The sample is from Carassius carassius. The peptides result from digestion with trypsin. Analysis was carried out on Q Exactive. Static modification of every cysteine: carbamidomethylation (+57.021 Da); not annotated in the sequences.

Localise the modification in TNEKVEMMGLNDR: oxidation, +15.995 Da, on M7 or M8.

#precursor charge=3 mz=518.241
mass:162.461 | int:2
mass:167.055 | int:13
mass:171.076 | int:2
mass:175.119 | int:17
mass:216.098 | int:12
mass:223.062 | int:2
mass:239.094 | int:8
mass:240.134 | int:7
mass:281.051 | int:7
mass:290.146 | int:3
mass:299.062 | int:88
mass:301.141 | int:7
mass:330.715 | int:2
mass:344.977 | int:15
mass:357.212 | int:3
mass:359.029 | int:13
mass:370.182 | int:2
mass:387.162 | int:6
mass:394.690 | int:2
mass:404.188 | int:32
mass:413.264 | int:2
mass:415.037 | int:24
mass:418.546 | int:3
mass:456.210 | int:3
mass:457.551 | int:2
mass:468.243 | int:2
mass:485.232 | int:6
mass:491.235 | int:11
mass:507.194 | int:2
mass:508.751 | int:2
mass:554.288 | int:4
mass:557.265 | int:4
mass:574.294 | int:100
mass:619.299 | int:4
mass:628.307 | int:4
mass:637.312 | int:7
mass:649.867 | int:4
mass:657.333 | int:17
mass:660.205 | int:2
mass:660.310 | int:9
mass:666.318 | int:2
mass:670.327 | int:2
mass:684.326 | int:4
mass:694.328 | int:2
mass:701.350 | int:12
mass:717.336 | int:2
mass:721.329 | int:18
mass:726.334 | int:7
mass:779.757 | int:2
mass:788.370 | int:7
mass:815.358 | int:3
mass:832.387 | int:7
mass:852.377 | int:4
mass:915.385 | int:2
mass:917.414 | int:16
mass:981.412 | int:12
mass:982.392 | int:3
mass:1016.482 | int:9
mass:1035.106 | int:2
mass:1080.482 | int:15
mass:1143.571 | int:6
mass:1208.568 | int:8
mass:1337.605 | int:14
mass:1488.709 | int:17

Site: M8. Peptide: TNEKVEMM[+15.9949]GLNDR. y(6) at 721.329 and b(7) at 832.387 can be matched with the modification on M8, but not with it on M7.

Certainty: 99%
Fragment matches: y(5) = 574.294 | y(3) = 404.188 | y(6) = 721.329 | y(1) = 175.119 | y(6)-CH4SO = 657.333 | y(8)-CH4SO = 917.414 | y(9) = 1080.482 | b(2) = 216.098 | b(6) = 701.350 | y(8) = 981.412 | y(9)-CH4SO = 1016.482 | y(11)-H2O^2+ = 660.310 | y(10) = 1208.568 | y(7)-CH4SO = 788.370 | b(7) = 832.387 | y(12)^2+ = 726.334 | y(3)-NH3 = 387.162 | y(7) = 852.377 | b(6)-NH3 = 684.326 | y(5)-NH3 = 557.265 | b(5)-H2O = 554.288 | b(4)-NH3 = 456.210 | int EKV = 357.212 | y(2) = 290.146 | b(7)-NH3 = 815.358 | int VEMM[+15.9949] = 507.194 | y(12)-H2O^2+ = 717.336